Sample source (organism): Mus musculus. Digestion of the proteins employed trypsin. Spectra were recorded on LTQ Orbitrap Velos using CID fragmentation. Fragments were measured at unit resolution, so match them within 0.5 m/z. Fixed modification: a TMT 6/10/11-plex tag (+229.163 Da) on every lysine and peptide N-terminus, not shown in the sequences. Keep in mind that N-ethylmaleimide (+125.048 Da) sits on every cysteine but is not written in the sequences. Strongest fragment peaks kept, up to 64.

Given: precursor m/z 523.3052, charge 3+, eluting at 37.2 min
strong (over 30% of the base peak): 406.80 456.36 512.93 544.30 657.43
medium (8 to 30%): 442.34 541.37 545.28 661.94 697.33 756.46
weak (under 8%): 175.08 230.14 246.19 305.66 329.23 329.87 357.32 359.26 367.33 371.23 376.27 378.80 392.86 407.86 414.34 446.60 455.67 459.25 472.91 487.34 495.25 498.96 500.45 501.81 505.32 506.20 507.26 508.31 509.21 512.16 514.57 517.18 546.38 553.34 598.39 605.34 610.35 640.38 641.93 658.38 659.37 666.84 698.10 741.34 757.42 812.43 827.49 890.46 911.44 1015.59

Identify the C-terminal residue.
R = arginine.

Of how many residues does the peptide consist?
13 amino acid residues.

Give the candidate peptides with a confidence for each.
HSVGMAVLGQIAR
ID confidence: 99%

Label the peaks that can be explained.
ion	m/z
y2	246.19
y3	359.26
y4	487.34
y5	544.30
y6	657.43
y6++	329.23
y7	756.46
y7++	378.80
y8	827.49
y10	1015.59
b4++	305.66
b5	741.34
b5++	371.23
b6	812.43
b6++	406.80
b7	911.44
b7++	456.36
b8++	512.93
b9++	541.37
b10++	605.34
b11++	661.94
b12++	697.33
y5 isotope	545.28
y6 isotope	658.38
y7 isotope	757.42